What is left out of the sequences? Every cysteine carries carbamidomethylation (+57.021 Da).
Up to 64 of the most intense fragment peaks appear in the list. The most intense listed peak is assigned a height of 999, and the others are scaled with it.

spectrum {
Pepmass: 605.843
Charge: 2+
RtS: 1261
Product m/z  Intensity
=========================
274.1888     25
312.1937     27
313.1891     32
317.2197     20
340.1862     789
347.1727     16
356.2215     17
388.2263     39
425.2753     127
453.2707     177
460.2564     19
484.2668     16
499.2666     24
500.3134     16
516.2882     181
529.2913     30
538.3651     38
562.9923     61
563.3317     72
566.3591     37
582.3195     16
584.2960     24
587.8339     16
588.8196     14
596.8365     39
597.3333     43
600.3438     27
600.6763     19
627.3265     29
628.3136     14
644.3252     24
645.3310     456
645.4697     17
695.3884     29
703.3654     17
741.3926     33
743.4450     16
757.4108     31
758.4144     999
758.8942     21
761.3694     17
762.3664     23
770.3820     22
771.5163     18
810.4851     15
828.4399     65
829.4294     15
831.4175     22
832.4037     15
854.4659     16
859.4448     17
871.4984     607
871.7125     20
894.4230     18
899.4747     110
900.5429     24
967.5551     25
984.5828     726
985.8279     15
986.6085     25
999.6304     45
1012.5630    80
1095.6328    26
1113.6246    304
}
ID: PELILEQNVR
Chance of being right: 0.99
Runners-up: none
Calculated mass: 1209.6717 Da
Intensity explained: 79%
Cleavages seen: 8 of 9
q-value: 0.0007
Observed mass: 1209.671 Da
Peptide ends: one end was not made by the enzyme
Residues whose order the peaks leave open: V9-R10
Explained peaks:
274.1888 y2
388.2263 y3
516.2882 y4
645.3310 y5
758.4144 y6
871.4984 y7
984.5828 y8
1113.6246 y9
340.1862 b3
453.2707 b4
566.3591 b5
499.2666 y4-NH3
627.3265 y5-H2O
741.3926 y6-NH3
854.4659 y7-NH3
967.5551 y8-NH3
312.1937 a3
425.2753 a4
596.8365 precursor-H2O++
597.3333 precursor-NH3++

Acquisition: The sample under study is from Myxococcus xanthus. Recorded for this sample: material: cells; treatment: biotin 100 µM and cephalexin 35 µg/ml; time: 4 h; medium: 1% CTT liquid medium; extract: streptavidin enrichment of biotinylated proteins, on-bead tryptic digest. Digestion: trypsin. The peptide ions were fragmented by HCD; the mass spectrometer was Orbitrap Exploris 480.